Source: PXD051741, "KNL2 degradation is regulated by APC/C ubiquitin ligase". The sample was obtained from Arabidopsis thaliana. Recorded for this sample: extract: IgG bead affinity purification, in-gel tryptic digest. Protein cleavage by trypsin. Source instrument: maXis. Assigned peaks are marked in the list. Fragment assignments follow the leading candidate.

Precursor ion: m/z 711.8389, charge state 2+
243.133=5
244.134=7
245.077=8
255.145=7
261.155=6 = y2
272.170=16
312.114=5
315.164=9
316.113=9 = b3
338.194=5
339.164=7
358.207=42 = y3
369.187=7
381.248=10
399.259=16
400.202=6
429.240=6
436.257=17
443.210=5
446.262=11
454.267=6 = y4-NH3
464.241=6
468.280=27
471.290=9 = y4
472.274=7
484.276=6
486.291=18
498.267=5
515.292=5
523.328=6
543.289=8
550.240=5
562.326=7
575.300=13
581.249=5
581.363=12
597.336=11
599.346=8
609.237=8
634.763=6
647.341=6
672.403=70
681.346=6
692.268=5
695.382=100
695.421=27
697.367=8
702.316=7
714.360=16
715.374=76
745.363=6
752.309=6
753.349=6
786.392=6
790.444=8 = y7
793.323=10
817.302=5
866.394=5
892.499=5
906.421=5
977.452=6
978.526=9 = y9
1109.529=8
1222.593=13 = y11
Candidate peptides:
* AEDESTGYVLPNK, probability 0.90
PTMs: none; Chemical formula: C61H95N15O24; Monoisotopic mass: 1421.6674 Da; Cleavages seen: 7 of 12; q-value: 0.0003; Order taken from the database: A1-E2, S5-T6, G7-V9, N12-K13